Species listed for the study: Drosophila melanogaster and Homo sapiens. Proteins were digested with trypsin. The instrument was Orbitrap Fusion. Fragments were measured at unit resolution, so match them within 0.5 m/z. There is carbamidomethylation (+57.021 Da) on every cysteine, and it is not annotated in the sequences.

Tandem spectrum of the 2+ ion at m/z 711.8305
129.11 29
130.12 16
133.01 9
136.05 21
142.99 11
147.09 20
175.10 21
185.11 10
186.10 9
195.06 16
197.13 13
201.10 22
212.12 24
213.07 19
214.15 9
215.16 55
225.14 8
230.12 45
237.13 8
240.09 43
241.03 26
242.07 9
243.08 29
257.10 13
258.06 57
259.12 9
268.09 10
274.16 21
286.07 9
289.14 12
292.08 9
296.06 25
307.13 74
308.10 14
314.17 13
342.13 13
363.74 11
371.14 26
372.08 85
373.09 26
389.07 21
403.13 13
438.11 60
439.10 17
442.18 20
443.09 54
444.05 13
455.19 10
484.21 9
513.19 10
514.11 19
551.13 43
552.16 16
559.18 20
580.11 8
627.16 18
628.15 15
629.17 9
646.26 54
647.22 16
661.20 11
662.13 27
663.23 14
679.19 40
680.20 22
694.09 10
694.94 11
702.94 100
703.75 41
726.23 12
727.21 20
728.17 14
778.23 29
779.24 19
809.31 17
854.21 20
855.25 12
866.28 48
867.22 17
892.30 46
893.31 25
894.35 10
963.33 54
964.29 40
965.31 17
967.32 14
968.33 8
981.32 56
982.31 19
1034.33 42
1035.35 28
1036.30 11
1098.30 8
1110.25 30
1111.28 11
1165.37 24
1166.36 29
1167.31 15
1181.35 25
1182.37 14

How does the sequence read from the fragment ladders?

A precursor at m/z 711.8305 with charge 2+ means a neutral mass of 1421.646 Da.

y ladder, read from the C-terminal end, beginning with water plus a proton (19.018):
y1 147.09: +128.07 = K/Q
y2 307.13: +160.04 = C(+57.02)
y3 438.11: +130.98 = M
y4 551.13: +113.02 = L/I
y5 679.19: +128.06 = K/Q
y6 778.23: +99.04 = V
y7 892.30: +114.07 = N
y8 963.33: +71.03 = A
y9 1034.33: +71.00 = A
y10 1165.37: +131.04 = M
Step from the final y ion to the whole peptide (MH+): 257.28 = a gap (could be A + W, or C(+57.02) + P, or E + K/Q, or R + T, in either order)

Here is the b series, read from the N-terminus and starting from a proton (1.007):
b2 258.06: +257.05 = a gap (could be A + W, or C(+57.02) + P, or E + K/Q, or R + T, in either order)
b3 389.07: +131.01 = M

From these steps alone: (257.05 Da)MAANV(K/Q)LMC(K/Q). Mass does not tell L from I, so L stands for either.

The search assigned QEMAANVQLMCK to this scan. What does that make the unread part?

QE accounts for the 257.05 gap (calc. 257.101).
Peptide mass: 1421.647 Da (calculated).

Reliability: firm
Ions assigned: {"147.09": "y1", "230.12": "a2", "258.06": "b2", "307.13": "y2", "372.08": "b3-NH3", "373.09": "b3-NH3 iso1", "389.07": "b3", "438.11": "y3", "439.10": "y3 iso1", "443.09": "b4-NH3", "444.05": "b4-NH3 iso1", "514.11": "b5-NH3", "551.13": "y4", "552.16": "y4 iso1", "627.16": "b6-H2O", "661.20": "y5-H2O", "662.13": "y5-NH3", "663.23": "y5-NH3 iso1", "679.19": "y5", "680.20": "y5 iso1", "702.94": "prec-H2O^2", "726.23": "b7-H2O", "727.21": "b7-NH3", "778.23": "y6", "892.30": "y7", "893.31": "y7 iso1", "963.33": "y8", "964.29": "y8 iso1", "967.32": "b9-H2O", "1034.33": "y9", "1035.35": "y9 iso1", "1165.37": "y10"}